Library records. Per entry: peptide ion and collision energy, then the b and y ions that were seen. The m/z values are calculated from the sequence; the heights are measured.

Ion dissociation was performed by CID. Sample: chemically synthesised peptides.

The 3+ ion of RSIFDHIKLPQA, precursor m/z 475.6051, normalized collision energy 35
218.114 (2) = y2
244.140 (4) = b2
315.166 (17) = y3
335.218 (4) = y6^2
357.224 (8) = b3
378.693 (65) = b6^2
403.748 (48) = y7^2
428.250 (10) = y4
435.235 (25) = b7^2
461.261 (31) = y8^2
499.283 (17) = b8^2
504.293 (6) = b4
534.795 (6) = y9^2
556.345 (100) = y5
591.338 (19) = y10^2
604.351 (27) = b10^2
619.320 (83) = b5
634.854 (10) = y11^2
668.380 (35) = b11^2
669.429 (33) = y6
756.379 (17) = b6
869.463 (4) = b7

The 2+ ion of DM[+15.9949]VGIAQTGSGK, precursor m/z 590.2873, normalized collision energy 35
204.134 (3) = y2
263.070 (38) = b2
291.166 (5) = y3
348.188 (9) = y4
362.138 (28) = b3
419.159 (14) = b4
449.235 (20) = y5
459.256 (2) = y10^2
532.244 (52) = b5
532.774 (10) = y11^2
577.294 (23) = y6
603.281 (11) = b6
648.331 (100) = y7
731.339 (9) = b7
761.415 (17) = y8
818.437 (93) = y9
832.387 (6) = b8
889.408 (5) = b9
917.505 (57) = y10
976.440 (4) = b10

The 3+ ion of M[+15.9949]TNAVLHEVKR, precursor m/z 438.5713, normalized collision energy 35
175.119 (7) = y1
249.090 (11) = b2
334.696 (15) = y5^2
391.238 (19) = y6^2
402.282 (100) = y3
476.290 (33) = y8^2
531.325 (15) = y4
533.239 (70) = b5
583.836 (22) = y10^2

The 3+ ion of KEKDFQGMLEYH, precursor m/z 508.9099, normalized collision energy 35
156.077 (21) = y1
251.137 (1) = b4^2
258.145 (2) = b2
281.137 (3) = y4^2
319.140 (48) = y2
324.671 (4) = b5^2
346.657 (4) = y5^2
375.168 (1) = y6^2
386.240 (4) = b3
388.701 (6) = b6^2
417.211 (2) = b7^2
439.197 (4) = y7^2
448.183 (16) = y3
482.731 (18) = b8^2
501.267 (7) = b4
512.732 (3) = y8^2
539.273 (9) = b9^2
561.267 (45) = y4
570.245 (3) = y9^2
603.795 (38) = b10^2
634.292 (16) = y10^2
648.335 (8) = b5
685.326 (51) = b11^2
692.307 (13) = y5
698.814 (100) = y11^2
749.329 (59) = y6
776.394 (6) = b6
833.415 (3) = b7
877.387 (1) = y7
964.456 (2) = b8
1139.483 (1) = y9

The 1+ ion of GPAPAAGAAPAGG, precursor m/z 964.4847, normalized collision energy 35
301.151 (3) = y4
323.171 (2) = b4
372.188 (2) = y5
394.208 (5) = b5
465.246 (8) = b6
500.246 (1) = y7
522.267 (8) = b7
571.283 (6) = y8
593.304 (21) = b8
664.341 (100) = b9
739.373 (47) = y10
761.394 (6) = b10
810.410 (6) = y11
832.431 (19) = b11
889.453 (11) = b12

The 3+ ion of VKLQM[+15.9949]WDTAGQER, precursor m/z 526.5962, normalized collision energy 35
175.119 (4) = y1
216.614 (4) = y3^2
228.171 (11) = b2
235.160 (1) = b4^2
245.124 (3) = y4^2
280.643 (4) = y5^2
304.162 (7) = y2
308.678 (3) = b5^2
331.167 (7) = y6^2
341.255 (7) = b3
388.680 (4) = y7^2
401.718 (7) = b6^2
432.220 (9) = y3
459.231 (35) = b7^2
469.313 (29) = b4
481.720 (9) = y8^2
489.242 (100) = y4
509.755 (43) = b8^2
545.273 (25) = b9^2
555.238 (9) = y9^2
560.279 (29) = y5
573.784 (5) = b10^2
616.349 (12) = b5
619.267 (3) = y10^2
637.814 (4) = b11^2
661.326 (24) = y6
675.809 (19) = y11^2
702.335 (4) = b12^2
739.856 (1) = y12^2
776.353 (5) = y7
802.428 (4) = b6
917.455 (7) = b7
962.433 (3) = y8
1018.503 (4) = b8